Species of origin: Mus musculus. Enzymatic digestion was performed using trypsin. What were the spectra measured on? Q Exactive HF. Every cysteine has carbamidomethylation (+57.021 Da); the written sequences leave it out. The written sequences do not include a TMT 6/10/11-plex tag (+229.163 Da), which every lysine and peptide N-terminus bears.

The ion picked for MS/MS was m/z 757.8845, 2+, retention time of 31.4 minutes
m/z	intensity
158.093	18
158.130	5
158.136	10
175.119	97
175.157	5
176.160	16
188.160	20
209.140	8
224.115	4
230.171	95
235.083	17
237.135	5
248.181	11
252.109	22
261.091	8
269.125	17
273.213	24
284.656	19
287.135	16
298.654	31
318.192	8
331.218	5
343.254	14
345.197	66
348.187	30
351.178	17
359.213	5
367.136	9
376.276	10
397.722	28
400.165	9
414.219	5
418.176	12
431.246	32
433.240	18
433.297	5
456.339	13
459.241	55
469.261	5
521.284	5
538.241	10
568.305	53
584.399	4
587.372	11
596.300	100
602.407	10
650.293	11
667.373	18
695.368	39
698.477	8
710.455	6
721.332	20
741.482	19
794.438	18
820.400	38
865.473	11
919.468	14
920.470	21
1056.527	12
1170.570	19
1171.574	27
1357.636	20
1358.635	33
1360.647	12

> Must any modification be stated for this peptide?
Modifications to report: none.

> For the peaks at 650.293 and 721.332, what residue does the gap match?
Here the gap is 71.039, a match for alanine (A) with its residue mass of 71.037.

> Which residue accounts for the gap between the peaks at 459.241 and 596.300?
The spacing comes out at 137.059. That corresponds to histidine (H), residue mass 137.059.

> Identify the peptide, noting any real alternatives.
DNHVVAAGSMER
Probability correct: 99%

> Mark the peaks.
ion	m/z
b3	596.300
y1	175.119
cleaved tag	230.171
b1	345.197
b2	459.241
a3	568.305
b4	695.368
y8	820.400
a2	431.246
y11 isotope	1171.574
internal-NH	252.109
y7	721.332
y11	1170.570
a4	667.373
y1-NH3	158.093
b5	794.438
b6++	433.240
internal-NHV	351.178
y2-NH3	287.135
y9	919.468
y3-NH3	418.176
y10	1056.527
y6	650.293
b6	865.473
internal-HV-CO	209.140
internal-ME	261.091
internal-HV	237.135
internal-NH-CO	224.115

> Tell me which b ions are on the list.
b1, b2, b3, b4, b5 and b6.

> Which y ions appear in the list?
y1, y6, y7, y8, y9, y10 and y11.

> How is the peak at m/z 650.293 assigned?
m/z 650.293 is labelled y6, which refers to the last 6 residues (AGSMER), charge 1+.

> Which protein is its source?
Nicotinate-nucleotide pyrophosphorylase [carboxylating] (Qprt, Q91X91), residues 172 to 183.